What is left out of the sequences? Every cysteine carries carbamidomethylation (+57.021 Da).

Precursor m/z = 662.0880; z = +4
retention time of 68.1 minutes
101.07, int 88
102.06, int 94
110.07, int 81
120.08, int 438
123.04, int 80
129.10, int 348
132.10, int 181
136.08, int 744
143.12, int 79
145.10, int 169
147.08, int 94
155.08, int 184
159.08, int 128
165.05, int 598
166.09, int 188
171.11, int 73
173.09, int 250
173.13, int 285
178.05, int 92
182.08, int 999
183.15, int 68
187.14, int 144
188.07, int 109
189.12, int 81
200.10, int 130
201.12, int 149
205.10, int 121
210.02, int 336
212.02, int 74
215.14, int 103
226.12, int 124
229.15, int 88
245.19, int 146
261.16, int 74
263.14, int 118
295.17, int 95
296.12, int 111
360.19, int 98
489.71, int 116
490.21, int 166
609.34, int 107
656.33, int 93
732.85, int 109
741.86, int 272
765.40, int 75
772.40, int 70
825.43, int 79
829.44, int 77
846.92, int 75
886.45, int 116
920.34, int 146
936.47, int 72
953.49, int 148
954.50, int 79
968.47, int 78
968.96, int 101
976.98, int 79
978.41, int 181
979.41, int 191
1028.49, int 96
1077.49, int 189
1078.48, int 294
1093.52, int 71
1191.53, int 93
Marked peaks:
mz,ion
182.08,y1 +Y
295.17,y2 +L
825.43,y7
953.49,y8 +Q
173.09,b2 +AT
741.86,b14(2+)
846.92,b16(2+) +PL
968.47,b18(2+) +QD
936.47,y8-17
155.08,b2-18
226.12,b3-18
732.85,b14-18(2+)
145.10,a2
101.07,Imm-Q
102.06,Imm-E
136.08,Imm-Y
First choice: ATAQGTPEKKEEPDPLQDKSISLY, probability 0.90
Matched intensity: 34% | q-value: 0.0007 | Source protein: Protein FAM210A (FAM210A, Q96ND0)

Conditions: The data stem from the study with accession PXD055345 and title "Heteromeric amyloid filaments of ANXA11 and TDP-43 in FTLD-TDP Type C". The sample was prepared from Homo sapiens. Sample conditions: material: prefrontal cortex, sarkosyl-insoluble filament extract; clinical group: FTLD-TDP type C; extract: sarkosyl-insoluble, chymotrypsin digest; fraction: 1. Protease used: chymotrypsin. The mass spectrometer used was Q Exactive Plus, with HCD as the fragmentation method.